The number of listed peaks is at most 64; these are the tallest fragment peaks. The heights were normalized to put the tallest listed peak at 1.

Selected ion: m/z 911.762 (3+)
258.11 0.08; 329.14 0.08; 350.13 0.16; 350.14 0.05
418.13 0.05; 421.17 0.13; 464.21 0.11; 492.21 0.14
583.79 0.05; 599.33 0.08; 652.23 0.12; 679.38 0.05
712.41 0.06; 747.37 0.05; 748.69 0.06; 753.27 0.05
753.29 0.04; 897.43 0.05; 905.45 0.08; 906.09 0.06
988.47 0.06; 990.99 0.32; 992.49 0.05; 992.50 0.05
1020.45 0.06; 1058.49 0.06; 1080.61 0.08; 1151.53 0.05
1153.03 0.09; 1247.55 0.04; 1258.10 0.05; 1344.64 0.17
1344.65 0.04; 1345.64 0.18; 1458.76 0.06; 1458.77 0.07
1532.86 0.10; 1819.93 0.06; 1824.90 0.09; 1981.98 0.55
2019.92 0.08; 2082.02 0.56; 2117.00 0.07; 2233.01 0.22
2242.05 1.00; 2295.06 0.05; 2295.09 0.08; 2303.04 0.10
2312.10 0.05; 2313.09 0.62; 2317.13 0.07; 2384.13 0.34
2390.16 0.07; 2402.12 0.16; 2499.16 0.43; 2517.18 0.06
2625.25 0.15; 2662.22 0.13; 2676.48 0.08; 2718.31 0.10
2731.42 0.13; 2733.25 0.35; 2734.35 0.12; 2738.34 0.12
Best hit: AYDAAC[Carbamidomethyl]TPDFYFFDEKLDLIYR
ID confidence: 90%
Modified residues: carbamidomethylation on C6; Formula: C128H177N27O38S; Bond coverage: 9 of 21; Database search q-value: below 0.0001; Order taken from the database: P8-Y11, F12-L17, D18-R22
Peaks accounted for: y17 at 2242.05, y18 at 2313.09, y16 at 2082.02, y20 at 2499.16, parent at 2733.25, y19 at 2384.13, y15^2 at 990.99, b3 at 350.13, b5 at 492.21, b4 at 421.17, y21 at 2662.22, b6 at 652.23, a5 at 464.21, y18-H2O at 2295.09, internal DAA at 258.11, y11 at 1458.76, y5 at 679.38, b7 at 753.29

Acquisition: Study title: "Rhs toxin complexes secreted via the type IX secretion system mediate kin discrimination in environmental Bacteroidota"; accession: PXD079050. In terms of species, the sample is from Chryseobacterium nematophagum. enzyme=trypsin. The mass spectrometer was timsTOF HT.